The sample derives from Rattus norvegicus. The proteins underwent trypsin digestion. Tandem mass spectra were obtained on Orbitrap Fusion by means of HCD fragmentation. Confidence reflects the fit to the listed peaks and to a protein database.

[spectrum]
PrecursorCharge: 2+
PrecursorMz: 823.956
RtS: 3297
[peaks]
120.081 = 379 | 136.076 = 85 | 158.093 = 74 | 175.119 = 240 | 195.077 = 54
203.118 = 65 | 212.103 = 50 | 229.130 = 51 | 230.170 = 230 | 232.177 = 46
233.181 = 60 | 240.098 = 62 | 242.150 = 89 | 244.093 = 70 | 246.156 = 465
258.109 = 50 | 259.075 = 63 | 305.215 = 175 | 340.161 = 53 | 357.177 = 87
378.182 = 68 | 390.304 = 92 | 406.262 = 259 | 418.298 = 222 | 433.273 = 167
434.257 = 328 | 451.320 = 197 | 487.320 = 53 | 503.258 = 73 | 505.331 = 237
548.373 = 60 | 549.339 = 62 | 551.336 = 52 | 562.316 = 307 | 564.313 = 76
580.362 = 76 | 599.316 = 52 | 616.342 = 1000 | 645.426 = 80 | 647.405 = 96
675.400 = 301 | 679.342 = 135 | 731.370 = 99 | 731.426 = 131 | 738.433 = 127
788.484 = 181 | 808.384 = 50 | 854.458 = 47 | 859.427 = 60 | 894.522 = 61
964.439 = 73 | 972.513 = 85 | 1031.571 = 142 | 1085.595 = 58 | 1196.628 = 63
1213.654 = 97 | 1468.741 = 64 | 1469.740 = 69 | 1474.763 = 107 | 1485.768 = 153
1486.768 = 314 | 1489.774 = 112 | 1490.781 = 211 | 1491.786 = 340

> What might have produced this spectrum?
1. [TMTpro]-EQLIQDLQEAR (0.99)

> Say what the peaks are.
175.119 -> y1; 246.156 -> y2; 503.258 -> y4; 616.342 -> y5; 731.370 -> y6; 859.427 -> y7; 972.513 -> y8; 1085.595 -> y9; 1213.654 -> y10; 434.257 -> b1; 562.316 -> b2; 675.400 -> b3; 788.484 -> b4; 1031.571 -> b6; 158.093 -> y1-17; 229.130 -> y2-17; 599.316 -> y5-17; 1196.628 -> y10-17; 406.262 -> a1; 647.405 -> a3; 240.098 -> internal-QE-18; 242.150 -> internal-QL; 244.093 -> internal-QD; 258.109 -> internal-QE; 357.177 -> internal-IQD; 305.215 -> intact tag

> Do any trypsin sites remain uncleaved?
Missed sites: 0.

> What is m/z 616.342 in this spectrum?
The signal at m/z 616.342 corresponds to y5, namely the last 5 residues (LQEAR), charge 1+.

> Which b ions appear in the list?
b1, b2, b3, b4 and b6.